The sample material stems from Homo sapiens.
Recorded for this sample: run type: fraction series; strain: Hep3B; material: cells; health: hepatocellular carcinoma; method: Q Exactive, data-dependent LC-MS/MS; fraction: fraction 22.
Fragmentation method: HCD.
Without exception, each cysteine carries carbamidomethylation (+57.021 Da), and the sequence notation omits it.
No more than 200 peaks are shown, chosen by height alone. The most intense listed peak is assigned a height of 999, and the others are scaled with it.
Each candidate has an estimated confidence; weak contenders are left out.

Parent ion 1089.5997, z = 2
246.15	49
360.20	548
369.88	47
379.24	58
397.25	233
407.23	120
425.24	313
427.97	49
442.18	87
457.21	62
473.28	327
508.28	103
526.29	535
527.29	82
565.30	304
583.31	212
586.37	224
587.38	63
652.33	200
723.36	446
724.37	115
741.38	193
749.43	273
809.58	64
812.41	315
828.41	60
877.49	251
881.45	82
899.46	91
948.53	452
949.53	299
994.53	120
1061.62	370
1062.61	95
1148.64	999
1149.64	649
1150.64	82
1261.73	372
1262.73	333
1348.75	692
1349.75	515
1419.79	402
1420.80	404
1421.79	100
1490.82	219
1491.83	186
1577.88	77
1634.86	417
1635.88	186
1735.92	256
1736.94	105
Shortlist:
1. QVTITGSAASISLAQYLINAR isolated at M+1 [90%]
Modifications: none
Bond coverage: 16 of 20
Protein: Poly(rC)-binding protein 1 (PCBP1, Q15365)
Precursor neutral mass: 2177.185 Da (M+1 peak)
Matched peaks: 1148.64 -> y10; 1348.75 -> y12; 1149.64 -> y10 iso1; 360.20 -> y3; 526.29 -> b5-NH3; 1349.75 -> y12 iso1; 948.53 -> y8; 1634.86 -> y16; 1420.80 -> y13 iso1; 1419.79 -> y13; 1261.73 -> y11; 1061.62 -> y9; 1262.73 -> y11 iso1; 473.28 -> y4; 812.41 -> b9-NH3; 425.24 -> b4-NH3; 949.53 -> y8 iso1; 749.43 -> y6; 1735.92 -> y17; 877.49 -> y7; 586.37 -> y5; 1490.82 -> y14; 583.31 -> b6-NH3; 741.38 -> b8-NH3; 1491.83 -> y14 iso1; 899.46 -> b10-NH3; 527.29 -> b5-NH3 iso1; 1150.64 -> y10 iso2; 1577.88 -> y15; 246.15 -> y2